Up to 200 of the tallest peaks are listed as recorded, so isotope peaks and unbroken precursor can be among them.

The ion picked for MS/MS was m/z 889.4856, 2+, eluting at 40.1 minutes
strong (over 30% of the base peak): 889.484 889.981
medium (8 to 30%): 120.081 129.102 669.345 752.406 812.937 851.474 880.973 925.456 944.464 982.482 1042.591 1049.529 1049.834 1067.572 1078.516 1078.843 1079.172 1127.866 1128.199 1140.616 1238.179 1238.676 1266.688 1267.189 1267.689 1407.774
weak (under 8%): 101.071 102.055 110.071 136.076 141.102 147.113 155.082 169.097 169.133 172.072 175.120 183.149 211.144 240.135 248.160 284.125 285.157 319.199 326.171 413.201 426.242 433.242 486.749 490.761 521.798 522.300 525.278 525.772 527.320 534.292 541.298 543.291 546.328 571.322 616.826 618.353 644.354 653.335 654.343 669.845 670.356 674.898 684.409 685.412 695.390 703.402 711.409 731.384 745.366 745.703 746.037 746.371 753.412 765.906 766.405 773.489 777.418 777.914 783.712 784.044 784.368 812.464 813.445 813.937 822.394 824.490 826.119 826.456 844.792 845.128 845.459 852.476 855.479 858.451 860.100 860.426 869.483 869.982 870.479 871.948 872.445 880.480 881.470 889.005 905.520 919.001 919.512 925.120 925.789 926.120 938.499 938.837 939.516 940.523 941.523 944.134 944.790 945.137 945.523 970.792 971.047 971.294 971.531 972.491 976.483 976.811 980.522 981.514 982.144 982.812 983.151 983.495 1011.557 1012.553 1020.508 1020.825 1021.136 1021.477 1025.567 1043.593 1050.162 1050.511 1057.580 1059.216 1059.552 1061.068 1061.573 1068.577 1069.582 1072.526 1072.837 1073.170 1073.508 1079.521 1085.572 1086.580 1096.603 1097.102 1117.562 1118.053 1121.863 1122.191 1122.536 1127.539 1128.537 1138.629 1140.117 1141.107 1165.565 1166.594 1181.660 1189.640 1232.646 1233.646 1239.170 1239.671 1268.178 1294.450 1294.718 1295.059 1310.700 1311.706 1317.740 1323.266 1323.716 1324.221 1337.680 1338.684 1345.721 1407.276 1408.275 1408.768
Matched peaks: 102.055 (imm E), 120.081 (imm F), 129.102 (y1-H2O), 136.076 (imm Y), 147.113 (y1), 248.160 (y2), 319.199 (y3), 433.242 (y4), 486.749 (b9^2), 525.278 (b5), 534.292 (b10-H2O^2), 543.291 (b10^2), 546.328 (y5), 616.826 (b11^2), 695.390 (b7), 765.906 (b14^2), 766.405 (b14^2 iso1), 858.451 (b8), 880.480 (p-H2O^2), 880.973 (p-NH3^2), 881.470 (p-NH3^2 iso1), 889.484 (p^2), 889.981 (p^2 iso1), 972.491 (b9), 1057.580 (a10), 1067.572 (b10-H2O), 1068.577 (b10-H2O iso1), 1069.582 (b10-H2O iso2), 1085.572 (b10), 1086.580 (b10 iso1), 1232.646 (b11), 1233.646 (b11 iso1), 1317.740 (a12), 1345.721 (b12)
Best hit: RPAAEAVYNLFINATK (prob. 0.90)
Mods: none
Elemental formula: C81H128N22O23
Mass error: +2.5 ppm
Intensity explained: 28%
Bond coverage: 10 of 15
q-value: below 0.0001
Taxon: Akkermansia muciniphila
Measured neutral mass: 1776.957 Da
Order not fixed by the main ion series: R1-E5, A6-V7

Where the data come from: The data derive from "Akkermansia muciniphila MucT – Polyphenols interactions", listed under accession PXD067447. This one is from Akkermansia muciniphila ATCC BAA-835. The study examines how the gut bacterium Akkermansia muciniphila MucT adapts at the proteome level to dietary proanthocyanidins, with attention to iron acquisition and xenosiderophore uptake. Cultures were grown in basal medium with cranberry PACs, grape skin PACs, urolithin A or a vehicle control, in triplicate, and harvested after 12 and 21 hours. The sample: strain: MucT (ATCC BAA-835); material: cells; medium: basal medium; treatment: vehicle control; time: 12 h. Proteins were subjected to digestion with trypsin. Peptides were fragmented with HCD and the spectra were recorded on Orbitrap Exploris 480.